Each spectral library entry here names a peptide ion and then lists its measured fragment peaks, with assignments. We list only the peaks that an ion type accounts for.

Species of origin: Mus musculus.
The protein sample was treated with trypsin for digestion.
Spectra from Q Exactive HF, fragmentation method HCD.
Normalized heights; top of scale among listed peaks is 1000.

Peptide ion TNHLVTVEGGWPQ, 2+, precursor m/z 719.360
(130.050 88) (y1-NH3);
(147.076 243) (y1);
(159.091 105) (immonium W);
(173.128 37) (internal VT-CO);
(183.113 26) (internal VT-H2O);
(199.071 27) (b2-NH3);
(201.123 47) (internal VT);
(227.102 85) (y2-NH3);
(244.129 1000) (y2);
(251.150 24) (internal HL);
(353.156 108) (b3);
(438.245 25) (a4);
(466.241 104) (b4);
(565.309 77) (b5);
(648.346 35) (b6-H2O);
(666.359 35) (b6);
(747.414 58) (b7-H2O);
(765.432 34) (b7);
(894.465 29) (b8);
(1008.514 47) (b10)
Chance of being right: 0.99

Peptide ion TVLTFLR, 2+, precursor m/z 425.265
(120.081 357) (immonium F);
(158.092 40) (y1-NH3);
(173.129 1000) (a2);
(175.119 225) (y1);
(201.124 170) (b2);
(233.165 43) (internal FL-CO);
(261.159 33) (internal FL);
(271.176 67) (y2-NH3);
(288.202 44) (y2);
(418.245 43) (y3-NH3);
(435.273 70) (y3);
(536.319 166) (y4);
(631.390 41) (y5-H2O);
(632.383 31) (y5-NH3);
(649.403 484) (y5)
Chance of being right: 0.99

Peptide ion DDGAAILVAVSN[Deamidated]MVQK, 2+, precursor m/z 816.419
(129.102 416) (y1-H2O);
(130.086 173) (y1-NH3);
(147.113 294) (y1);
(228.135 174) (internal VQ);
(231.061 266) (b2);
(244.093 439) (internal DGA);
(257.161 240) (y2-H2O);
(258.144 333) (y2-NH3);
(275.172 340) (y2);
(288.083 720) (b3);
(313.188 188) (internal GAAI);
(315.130 428) (internal DGAA);
(341.109 177) (b4-H2O);
(359.120 740) (b4);
(374.240 304) (y3);
(412.144 258) (b5-H2O);
(430.157 1000) (b5);
(433.175 162) (internal VSN[Deamidated]M);
(505.283 291) (y4);
(543.241 531) (b6);
(603.280 251) (y5-NH3);
(620.303 206) (y5);
(707.341 441) (y6);
(806.408 327) (y7);
(877.446 656) (y8);
(976.514 545) (y9);
(1089.596 532) (y10);
(1202.682 163) (y11)
Chance of being right: 0.99

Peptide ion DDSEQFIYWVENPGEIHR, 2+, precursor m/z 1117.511
(120.081 397) (immonium F);
(136.075 344) (immonium Y);
(175.119 658) (y1);
(199.070 233) (internal SE-H2O);
(217.081 496) (internal SE);
(231.061 294) (b2);
(240.098 179) (internal EQ-H2O);
(258.108 182) (internal EQ);
(300.082 300) (b3-H2O);
(312.176 363) (y2);
(327.129 216) (internal SEQ-H2O);
(345.141 381) (internal SEQ);
(389.219 262) (internal QFI);
(425.263 328) (y3);
(429.126 473) (b4-H2O);
(447.137 355) (b4);
(575.195 257) (b5);
(704.251 220) (b6-H2O);
(705.247 240) (b6-NH3);
(708.385 972) (y6);
(722.263 531) (b6);
(822.422 706) (y7);
(951.462 512) (y8);
(1050.537 586) (y9);
(1236.617 741) (y10);
(1399.680 1000) (y11)
Chance of being right: 0.99